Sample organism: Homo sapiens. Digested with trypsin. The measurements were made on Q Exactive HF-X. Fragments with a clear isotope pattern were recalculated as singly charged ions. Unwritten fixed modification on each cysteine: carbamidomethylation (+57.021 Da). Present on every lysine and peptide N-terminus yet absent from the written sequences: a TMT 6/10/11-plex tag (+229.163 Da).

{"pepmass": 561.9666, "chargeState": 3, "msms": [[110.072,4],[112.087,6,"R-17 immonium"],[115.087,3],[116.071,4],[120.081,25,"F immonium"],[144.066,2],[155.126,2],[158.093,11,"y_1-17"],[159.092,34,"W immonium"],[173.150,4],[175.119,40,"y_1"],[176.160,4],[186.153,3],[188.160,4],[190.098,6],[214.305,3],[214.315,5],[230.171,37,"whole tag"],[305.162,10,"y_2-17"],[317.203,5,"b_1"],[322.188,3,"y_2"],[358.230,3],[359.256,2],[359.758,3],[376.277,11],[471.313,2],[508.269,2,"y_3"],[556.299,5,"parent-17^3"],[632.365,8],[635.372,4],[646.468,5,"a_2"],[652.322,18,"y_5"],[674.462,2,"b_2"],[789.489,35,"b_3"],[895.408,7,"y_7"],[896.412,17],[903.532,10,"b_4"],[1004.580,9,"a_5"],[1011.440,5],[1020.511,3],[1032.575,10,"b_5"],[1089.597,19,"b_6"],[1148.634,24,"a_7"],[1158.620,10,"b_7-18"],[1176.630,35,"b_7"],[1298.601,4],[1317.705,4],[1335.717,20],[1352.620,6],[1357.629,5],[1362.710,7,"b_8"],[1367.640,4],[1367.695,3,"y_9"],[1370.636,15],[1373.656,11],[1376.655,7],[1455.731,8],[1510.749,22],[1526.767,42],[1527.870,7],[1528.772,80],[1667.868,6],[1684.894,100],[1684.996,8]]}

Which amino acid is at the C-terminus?
Arginine (R)

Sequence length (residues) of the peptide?
It has 10 residues.

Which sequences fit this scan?
SKDNEGSWFR [0.99]

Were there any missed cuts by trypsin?
Count: 1. Location: after K2.